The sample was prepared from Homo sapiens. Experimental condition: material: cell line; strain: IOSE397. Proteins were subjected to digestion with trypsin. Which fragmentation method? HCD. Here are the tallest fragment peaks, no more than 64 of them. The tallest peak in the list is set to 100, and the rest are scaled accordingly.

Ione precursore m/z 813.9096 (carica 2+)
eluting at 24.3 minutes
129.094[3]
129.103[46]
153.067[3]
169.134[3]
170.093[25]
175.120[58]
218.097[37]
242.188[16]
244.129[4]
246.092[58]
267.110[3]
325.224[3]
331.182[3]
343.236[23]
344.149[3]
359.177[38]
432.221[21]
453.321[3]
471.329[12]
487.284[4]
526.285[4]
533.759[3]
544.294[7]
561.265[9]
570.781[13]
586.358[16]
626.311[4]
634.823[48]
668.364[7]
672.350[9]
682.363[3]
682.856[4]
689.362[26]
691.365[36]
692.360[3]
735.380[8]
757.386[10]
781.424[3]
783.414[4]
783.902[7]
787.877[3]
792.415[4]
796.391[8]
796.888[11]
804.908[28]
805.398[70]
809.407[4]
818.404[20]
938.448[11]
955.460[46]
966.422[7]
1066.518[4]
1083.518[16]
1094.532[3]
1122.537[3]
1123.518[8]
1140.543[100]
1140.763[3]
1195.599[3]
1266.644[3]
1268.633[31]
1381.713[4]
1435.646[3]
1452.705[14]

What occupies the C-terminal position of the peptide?
Arginine, written R.

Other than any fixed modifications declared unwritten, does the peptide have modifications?
No modifications to list.

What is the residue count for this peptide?
14 residues long.

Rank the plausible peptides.
NMLKGQHEKEAADR
Probability correct: 0.99

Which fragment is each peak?
175.120 = y1 +R, 432.221 = y4 +AAD, 561.265 = y5 +E, 689.362 = y6 +K, 818.404 = y7 +E, 955.460 = y8 +H, 1083.518 = y9 +Q, 1140.543 = y10 +G, 570.781 = y10^2, 1268.633 = y11 +K, 634.823 = y11^2, 1381.713 = y12 +L, 691.365 = y12^2, 246.092 = b2 +NM, 359.177 = b3 +L, 544.294 = b5 +KG, 672.350 = b6 +Q, 809.407 = b7 +H, 938.448 = b8 +E, 1195.599 = b10 +KE, 1266.644 = b11 +A, 1452.705 = b13 +AD, 533.759 = y9-NH3^2, 1122.537 = y10-H2O, 1123.518 = y10-NH3, 626.311 = y11-NH3^2, 682.363 = y12-H2O^2, 682.856 = y12-NH3^2, 526.285 = b5-H2O, 1435.646 = b13-NH3, 218.097 = a2, 331.182 = a3, 804.908 = parent-H2O^2, 805.398 = parent-NH3^2, 242.188 = int(LK), 267.110 = int(HE)

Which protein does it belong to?
PC4 and SFRS1-interacting protein (PSIP1, O75475), residues 301 to 314.

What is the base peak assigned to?
m/z 1140.543, ion y10, the last 10 residues (GQHEKEAADR), charge 1+.

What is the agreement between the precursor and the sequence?
Theoretical m/z 813.9045; mass error +6.3 ppm.